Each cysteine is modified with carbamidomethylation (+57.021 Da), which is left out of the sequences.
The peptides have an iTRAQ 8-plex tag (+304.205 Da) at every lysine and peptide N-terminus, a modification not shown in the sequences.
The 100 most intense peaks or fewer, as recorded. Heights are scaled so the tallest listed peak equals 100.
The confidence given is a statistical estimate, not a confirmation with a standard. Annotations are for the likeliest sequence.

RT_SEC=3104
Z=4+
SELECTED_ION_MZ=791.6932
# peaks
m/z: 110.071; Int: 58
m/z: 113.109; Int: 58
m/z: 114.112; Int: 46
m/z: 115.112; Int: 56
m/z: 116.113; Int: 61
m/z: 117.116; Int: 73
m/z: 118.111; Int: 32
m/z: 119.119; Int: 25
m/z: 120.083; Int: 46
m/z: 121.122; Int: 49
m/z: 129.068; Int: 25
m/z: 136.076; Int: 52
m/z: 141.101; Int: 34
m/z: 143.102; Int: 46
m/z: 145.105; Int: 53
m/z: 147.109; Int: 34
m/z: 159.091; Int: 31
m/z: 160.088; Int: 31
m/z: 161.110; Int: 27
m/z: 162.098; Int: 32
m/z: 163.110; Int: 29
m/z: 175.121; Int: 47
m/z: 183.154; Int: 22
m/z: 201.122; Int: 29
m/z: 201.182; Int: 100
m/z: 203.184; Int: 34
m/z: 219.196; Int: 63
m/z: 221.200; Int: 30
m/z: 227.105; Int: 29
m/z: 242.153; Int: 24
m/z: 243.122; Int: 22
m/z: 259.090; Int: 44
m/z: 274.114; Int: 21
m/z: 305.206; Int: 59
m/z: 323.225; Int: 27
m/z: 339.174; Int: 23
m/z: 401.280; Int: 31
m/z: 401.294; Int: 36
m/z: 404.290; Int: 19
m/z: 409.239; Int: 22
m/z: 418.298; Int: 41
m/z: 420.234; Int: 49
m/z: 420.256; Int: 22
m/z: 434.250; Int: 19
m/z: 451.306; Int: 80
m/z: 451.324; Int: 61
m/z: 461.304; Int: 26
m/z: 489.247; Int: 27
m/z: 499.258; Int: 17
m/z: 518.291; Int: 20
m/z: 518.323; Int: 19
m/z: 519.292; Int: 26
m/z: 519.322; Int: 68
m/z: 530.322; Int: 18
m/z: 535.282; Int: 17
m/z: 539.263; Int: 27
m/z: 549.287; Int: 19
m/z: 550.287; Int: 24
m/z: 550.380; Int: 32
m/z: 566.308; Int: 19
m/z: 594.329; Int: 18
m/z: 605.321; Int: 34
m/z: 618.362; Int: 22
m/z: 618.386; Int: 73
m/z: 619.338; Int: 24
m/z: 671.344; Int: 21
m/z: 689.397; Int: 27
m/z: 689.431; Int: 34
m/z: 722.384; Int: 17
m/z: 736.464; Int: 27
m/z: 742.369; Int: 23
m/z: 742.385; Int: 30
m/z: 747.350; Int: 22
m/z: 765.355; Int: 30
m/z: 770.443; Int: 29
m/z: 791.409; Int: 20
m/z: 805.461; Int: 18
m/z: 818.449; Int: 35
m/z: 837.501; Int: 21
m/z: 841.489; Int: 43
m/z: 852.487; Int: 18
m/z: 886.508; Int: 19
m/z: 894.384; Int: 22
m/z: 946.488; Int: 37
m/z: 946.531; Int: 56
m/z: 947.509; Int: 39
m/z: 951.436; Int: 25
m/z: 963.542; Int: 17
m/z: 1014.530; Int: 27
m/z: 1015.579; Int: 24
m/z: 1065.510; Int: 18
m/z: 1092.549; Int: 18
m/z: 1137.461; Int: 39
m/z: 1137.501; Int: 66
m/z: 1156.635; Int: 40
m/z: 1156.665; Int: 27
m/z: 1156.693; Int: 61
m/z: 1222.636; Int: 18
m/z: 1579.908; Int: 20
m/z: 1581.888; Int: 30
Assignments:
113.11 reporter
114.11 reporter
115.11 reporter
116.11 reporter
117.12 reporter
118.11 reporter
119.12 reporter
121.12 reporter
136.08 Y immonium
175.12 y1
401.29 y3
434.25 b1
530.32 y9^2
549.29 b2
747.35 b4-18
765.36 b4
894.38 b5
951.44 b6
1137.50 b8
1156.67 y10
Proposed sequence: EDESEGADILLVKPGLPYLDIIR, strong, 90%
Calculated mass: 3162.7638 Da
Precursor error: -6.3 ppm
Cleavages seen: 10 of 22
Order not shown by the fragments: E3-S4, A7-D8, I9-K13, G15-D20

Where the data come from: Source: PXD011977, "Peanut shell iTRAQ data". Sampled organism(s): Arachis hypogaea. The sample: run type: fraction series; material: shell; extract: high-pH reversed-phase peptide fraction; itraq channels: mixed treatment conditions. Proteins were proteolysed with trypsin. The experiment used TripleTOF 5600 as its mass spectrometer.